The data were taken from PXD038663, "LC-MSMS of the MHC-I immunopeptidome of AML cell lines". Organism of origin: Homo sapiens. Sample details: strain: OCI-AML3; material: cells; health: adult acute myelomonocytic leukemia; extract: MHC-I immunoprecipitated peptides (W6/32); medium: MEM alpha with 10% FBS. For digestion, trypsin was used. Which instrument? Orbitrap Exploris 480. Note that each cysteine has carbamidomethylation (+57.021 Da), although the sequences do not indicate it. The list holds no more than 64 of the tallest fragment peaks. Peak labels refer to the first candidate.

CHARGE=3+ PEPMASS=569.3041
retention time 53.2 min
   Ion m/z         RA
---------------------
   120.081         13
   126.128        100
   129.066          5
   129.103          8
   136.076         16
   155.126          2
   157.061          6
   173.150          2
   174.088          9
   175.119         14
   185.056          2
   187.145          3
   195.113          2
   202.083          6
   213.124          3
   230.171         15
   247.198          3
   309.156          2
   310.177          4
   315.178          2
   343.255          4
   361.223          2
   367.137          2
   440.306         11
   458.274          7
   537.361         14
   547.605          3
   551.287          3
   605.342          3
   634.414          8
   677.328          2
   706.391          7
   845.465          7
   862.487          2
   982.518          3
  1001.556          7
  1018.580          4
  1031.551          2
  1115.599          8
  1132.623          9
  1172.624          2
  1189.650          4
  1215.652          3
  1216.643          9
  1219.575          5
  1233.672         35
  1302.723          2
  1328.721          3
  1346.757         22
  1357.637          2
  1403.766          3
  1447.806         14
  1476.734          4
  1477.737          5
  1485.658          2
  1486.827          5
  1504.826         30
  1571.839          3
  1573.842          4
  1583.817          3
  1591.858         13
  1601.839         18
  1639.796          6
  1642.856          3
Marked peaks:
175.119 y1 +R
361.223 y3 +SV
458.274 y4 +P
605.342 y5 +F
706.391 y6 +T
862.487 y7 +R
1018.580 y9 +GV
1132.623 y10 +N
1233.672 y11 +T
1346.757 y12 +L
1447.806 y13 +T
1504.826 y14 +G
1591.858 y15 +S
202.083 b2 +NS
551.287 b11 2+
845.465 y7-NH3
1001.556 y9-NH3
1115.599 y10-NH3
1215.652 y11-H2O
1216.643 y11-NH3
1486.827 y14-H2O
1573.842 y15-H2O
185.056 b2-NH3
174.088 a2
120.081 Imm-F
Ranked matches:
* NSGTLTNGVRTFPSVR: 99%
PTMs: none
Elemental formula: C72H120N24O24
Monoisotopic mass: 1704.8907 Da
Mass error: -0.2 ppm
Share of listed intensity explained: 46%
Bond coverage: 13 of 15
Stretches of unproven order: G8-V9, S14-V15